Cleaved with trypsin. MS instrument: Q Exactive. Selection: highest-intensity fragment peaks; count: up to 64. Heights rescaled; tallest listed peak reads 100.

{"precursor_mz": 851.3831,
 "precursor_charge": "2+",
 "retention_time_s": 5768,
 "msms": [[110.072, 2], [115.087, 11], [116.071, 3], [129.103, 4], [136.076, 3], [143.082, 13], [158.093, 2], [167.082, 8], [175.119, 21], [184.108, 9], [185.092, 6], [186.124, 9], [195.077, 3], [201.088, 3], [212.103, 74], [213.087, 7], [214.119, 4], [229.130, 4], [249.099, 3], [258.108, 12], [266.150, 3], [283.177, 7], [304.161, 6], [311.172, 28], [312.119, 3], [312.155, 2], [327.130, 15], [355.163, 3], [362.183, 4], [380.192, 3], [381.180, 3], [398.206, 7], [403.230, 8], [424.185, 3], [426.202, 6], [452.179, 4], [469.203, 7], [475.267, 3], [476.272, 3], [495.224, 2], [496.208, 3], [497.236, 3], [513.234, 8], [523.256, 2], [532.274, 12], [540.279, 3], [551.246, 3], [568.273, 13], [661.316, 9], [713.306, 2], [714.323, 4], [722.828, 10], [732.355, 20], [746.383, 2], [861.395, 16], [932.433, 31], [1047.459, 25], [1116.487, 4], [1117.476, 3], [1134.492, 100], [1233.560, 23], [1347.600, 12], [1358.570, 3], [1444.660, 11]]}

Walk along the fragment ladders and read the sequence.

Precursor (2+) at m/z 851.3831: neutral mass 1700.752 Da.

y series read C-terminus first; origin at water plus a proton (19.018):
y1 175.119: +156.101 = R
y2 304.161: +129.042 = E
y3 403.230: +99.069 = V
y4 532.274: +129.044 = E
y5 661.316: +129.042 = E
y6 732.355: +71.039 = A
y7 861.395: +129.040 = E
y8 932.433: +71.038 = A
y9 1047.459: +115.026 = D
y10 1134.492: +87.033 = S
y11 1233.560: +99.068 = V
y12 1347.600: +114.040 = N
y13 1444.660: +97.060 = P
Between the last y ion and the whole peptide (MH+): 257.10 = a gap that fits A + W, or C(+57.02) + P, or E + Q (order open)

b ladder from the N-terminus, baseline proton = 1.007:
b2 143.082: +142.075 = tentatively A + A
b3 258.108: +115.026 = D
b4 355.163: +97.055 = P
b5 469.203: +114.040 = N
b6 568.273: +99.070 = V

These steps get as far as {142.075}DPNVSDAEAEEVER, leaving the gaps open.

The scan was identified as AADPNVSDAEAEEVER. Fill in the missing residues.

Gap 142.075 -> AA (142.074)
The whole peptide comes to 1700.749 Da, against 1700.752 measured.

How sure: firm, 99%
Peak labels: 115.087 [a2], 143.082 [b2], 158.093 [y1-NH3], 175.119 [y1], 184.108 [internal PN-CO], 185.092 [internal DP-CO], 186.124 [internal NV-CO], 201.088 [internal AE], 212.103 [internal PN], 213.087 [internal DP], 214.119 [internal NV], 258.108 [b3], 304.161 [y2], 311.172 [internal PNV], 327.130 [internal DPN], 355.163 [b4], 398.206 [internal PNVS], 403.230 [y3], 426.202 [internal DPNV], 452.179 [b5-NH3], 469.203 [b5], 513.234 [internal PNVSD], 532.274 [y4], 540.279 [a6], 551.246 [b6-NH3], 568.273 [b6], 661.316 [y5], 714.323 [y13-NH3++], 722.828 [y13++], 732.355 [y6], 861.395 [y7], 932.433 [y8], 1047.459 [y9], 1116.487 [y10-H2O], 1134.492 [y10], 1233.560 [y11], 1347.600 [y12], 1444.660 [y13]